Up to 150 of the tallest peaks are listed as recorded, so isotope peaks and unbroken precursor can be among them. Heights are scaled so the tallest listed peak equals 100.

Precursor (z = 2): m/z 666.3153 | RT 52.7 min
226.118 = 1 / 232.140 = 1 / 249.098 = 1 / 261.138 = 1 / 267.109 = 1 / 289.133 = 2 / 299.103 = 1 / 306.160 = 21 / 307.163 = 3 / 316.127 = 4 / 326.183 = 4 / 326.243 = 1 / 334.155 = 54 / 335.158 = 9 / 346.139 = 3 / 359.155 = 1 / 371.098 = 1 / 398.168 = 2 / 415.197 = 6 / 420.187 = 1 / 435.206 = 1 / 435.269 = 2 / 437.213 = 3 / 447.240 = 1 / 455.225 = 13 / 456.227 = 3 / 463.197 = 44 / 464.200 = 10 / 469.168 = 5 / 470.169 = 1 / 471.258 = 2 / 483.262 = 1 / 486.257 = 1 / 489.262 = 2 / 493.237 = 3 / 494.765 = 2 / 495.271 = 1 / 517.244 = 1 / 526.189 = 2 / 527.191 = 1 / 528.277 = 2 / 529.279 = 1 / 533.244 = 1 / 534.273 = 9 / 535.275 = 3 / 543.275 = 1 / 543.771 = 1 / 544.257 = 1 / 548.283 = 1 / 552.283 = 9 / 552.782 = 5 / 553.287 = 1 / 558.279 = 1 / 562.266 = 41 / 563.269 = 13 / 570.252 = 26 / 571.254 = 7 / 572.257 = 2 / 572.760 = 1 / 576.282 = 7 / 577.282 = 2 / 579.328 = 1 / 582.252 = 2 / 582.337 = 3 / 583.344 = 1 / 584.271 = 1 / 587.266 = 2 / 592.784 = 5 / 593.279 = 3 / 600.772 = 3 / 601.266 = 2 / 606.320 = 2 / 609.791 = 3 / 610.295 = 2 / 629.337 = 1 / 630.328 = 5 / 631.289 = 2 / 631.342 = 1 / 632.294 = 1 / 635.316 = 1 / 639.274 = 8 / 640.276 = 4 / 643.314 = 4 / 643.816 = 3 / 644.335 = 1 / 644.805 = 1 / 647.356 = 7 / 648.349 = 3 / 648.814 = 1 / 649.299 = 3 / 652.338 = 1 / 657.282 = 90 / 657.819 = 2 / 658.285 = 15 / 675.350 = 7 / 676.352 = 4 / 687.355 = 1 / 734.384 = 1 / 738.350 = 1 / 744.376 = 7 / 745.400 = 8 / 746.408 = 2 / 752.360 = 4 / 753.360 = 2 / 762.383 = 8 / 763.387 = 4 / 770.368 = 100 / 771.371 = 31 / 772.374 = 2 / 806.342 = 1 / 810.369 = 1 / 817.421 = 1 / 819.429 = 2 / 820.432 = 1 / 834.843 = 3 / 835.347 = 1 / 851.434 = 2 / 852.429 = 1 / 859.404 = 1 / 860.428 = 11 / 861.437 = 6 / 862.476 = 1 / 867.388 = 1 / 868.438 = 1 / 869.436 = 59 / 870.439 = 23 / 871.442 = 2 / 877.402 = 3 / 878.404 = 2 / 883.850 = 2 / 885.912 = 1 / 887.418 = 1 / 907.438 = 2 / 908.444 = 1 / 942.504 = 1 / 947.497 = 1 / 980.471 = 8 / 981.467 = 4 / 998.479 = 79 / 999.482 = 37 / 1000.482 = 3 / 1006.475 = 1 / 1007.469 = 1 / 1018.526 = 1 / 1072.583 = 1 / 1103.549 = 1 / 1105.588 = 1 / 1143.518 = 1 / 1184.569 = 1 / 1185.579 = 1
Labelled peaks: y3 +HGI at 326.18 | y4 +E at 455.23 | y5 +D at 570.25 | y6 +S at 657.28 | y7 +I at 770.37 | y8 +V at 869.44 | y9 +E at 998.48 | y10++ +W at 592.78 | b2 +FW at 334.16 | b3 +E at 463.20 | b4 +V at 562.27 | b5 +I at 675.35 | b6 +S at 762.38 | b7 +D at 877.40 | b9 +EH at 1143.52 | b10++ +G at 600.77 | y4-H2O at 437.21 | y6-H2O at 639.27 | y7-H2O at 752.36 | y9-H2O at 980.47 | b4-H2O at 544.26 | b6-H2O at 744.38 | b7-H2O at 859.40 | a2 at 306.16 | a3 at 435.21 | a4 at 534.27 | a5 at 647.36 | a6 at 734.38 | int. EH-H2O at 249.10 | int. EH at 267.11 | int. WE at 316.13 | int. WEV at 415.20 | int. SDEH at 469.17 | a2 M+1 at 307.16 | b2 M+1 at 335.16 | y4 M+1 at 456.23 | b3 M+1 at 464.20 | int. SDEH M+1 at 470.17 | a4 M+1 at 535.28 | b4 M+1 at 563.27 | y5 M+1 at 571.25 | y5 M+2 at 572.26 | y6-H2O M+1 at 640.28 | y6 M+1 at 658.29 | b5 M+1 at 676.35 | y7-H2O M+1 at 753.36 | b6 M+1 at 763.39 | y7 M+1 at 771.37 | y7 M+2 at 772.37 | y8 M+1 at 870.44 | y8 M+2 at 871.44 | b7 M+1 at 878.40 | y9-H2O M+1 at 981.47 | y9 M+1 at 999.48 | y9 M+2 at 1000.48
Best hit: FWEVISDEHGI [99%]
PTMs: none | Calculated monoisotopic mass: 1330.6194 Da | Precursor error: -2.5 ppm | Bond coverage: 10 of 10 | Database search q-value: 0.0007 | Observed mass: 1330.616 Da | Termini: one end was not made by the enzyme | Order not shown by the fragments: none

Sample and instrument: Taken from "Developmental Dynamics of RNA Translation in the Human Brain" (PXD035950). Species sampled: Homo sapiens. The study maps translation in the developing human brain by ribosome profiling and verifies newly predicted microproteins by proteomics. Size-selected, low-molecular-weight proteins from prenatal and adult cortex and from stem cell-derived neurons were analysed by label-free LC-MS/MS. The sample: material: cerebral cortex; time: adult. The digestion used trypsin. MS2 spectra: CID, acquired on LTQ Orbitrap Velos.